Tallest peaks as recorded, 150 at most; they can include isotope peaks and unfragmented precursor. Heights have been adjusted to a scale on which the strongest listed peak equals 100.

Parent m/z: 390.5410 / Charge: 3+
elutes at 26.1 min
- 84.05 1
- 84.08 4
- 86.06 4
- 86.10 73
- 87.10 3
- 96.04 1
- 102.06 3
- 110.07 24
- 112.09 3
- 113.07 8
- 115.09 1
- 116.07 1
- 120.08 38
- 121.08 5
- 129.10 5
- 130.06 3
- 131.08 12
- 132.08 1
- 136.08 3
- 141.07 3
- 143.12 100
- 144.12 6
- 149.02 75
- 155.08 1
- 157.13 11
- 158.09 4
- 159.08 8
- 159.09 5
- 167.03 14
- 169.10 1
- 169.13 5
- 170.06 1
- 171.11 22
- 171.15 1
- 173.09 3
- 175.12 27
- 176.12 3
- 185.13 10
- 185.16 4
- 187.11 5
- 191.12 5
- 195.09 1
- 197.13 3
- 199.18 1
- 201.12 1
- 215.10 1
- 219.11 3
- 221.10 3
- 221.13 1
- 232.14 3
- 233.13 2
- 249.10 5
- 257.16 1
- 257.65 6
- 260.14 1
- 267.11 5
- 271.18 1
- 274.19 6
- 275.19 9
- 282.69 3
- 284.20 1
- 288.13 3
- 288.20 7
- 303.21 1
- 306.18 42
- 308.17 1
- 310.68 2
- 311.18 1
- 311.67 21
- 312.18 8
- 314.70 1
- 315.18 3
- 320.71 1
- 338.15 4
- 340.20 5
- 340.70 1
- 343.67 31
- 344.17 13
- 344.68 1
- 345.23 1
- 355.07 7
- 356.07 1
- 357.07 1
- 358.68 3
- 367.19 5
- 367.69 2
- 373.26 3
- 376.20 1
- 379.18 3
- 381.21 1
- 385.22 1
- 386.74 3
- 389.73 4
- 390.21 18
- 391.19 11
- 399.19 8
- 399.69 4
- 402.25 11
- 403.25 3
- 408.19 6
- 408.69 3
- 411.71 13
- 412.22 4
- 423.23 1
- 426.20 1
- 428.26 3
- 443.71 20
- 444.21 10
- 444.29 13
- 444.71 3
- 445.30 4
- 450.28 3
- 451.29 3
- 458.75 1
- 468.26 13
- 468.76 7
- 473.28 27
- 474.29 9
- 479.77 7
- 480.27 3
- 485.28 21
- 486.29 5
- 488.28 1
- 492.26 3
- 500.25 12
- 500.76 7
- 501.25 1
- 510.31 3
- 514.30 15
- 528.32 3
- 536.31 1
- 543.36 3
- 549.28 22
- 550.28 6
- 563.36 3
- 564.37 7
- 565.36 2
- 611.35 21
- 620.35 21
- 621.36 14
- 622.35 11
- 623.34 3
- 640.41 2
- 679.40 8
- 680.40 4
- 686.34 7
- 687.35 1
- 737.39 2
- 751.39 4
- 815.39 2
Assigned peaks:
immonium E-H2O 84.05
immonium L/I 86.10
immonium L/I M+1 87.10
immonium E 102.06
immonium H 110.07
immonium R-NH3 112.09
a2+ 143.12
a2+ M+1 144.12
y1-NH3+ 158.09
b2+ 171.11
y1+ 175.12
y1+ M+1 176.12
y2+ 232.14
b3+ 284.20
y6-CH4SO++ 311.67
y6-CH4SO++ M+1 312.18
y3-CH4SO+ 315.18
AEH internal 338.15
y6++ 343.67
y6++ M+1 344.17
y6++ M+2 344.68
y7-CH4SO++ 376.20
y3+ 379.18
y7-H2O++ 399.19
y7-H2O++ M+1 399.69
y7++ 408.19
y7++ M+1 408.69
y8-CH4SO++ 411.71
y8-CH4SO++ M+1 412.22
y4-CH4SO+ 428.26
y8++ 443.71
y8++ M+1 444.21
y8++ M+2 444.71
y9-CH4SO++ 468.26
y9-CH4SO++ M+1 468.76
y5-CH4SO+ 485.28
y5-CH4SO+ M+1 486.29
y4+ 492.26
y9++ 500.25
y9++ M+1 500.76
y5+ 549.28
y5+ M+1 550.28
y6+ 686.34
y6+ M+1 687.35
y7-CH4SO+ 751.39
y7+ 815.39
Call: GLLAEHGIM[Oxidation]GR, probability 0.99
Molecular formula: C49H84N16O15S | Calculated mass: 1168.6023 Da | Error: -0.9 ppm | Intensity explained: 46% | Bonds covered: 9 of 10 | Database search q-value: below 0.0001 | Residues whose order the peaks leave open: G1-L2

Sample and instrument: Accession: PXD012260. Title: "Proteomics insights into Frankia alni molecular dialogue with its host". Material from Frankia alni ACN14a was analysed. Sample details: strain: ACN14a. Protease used: trypsin. The data come from Q Exactive.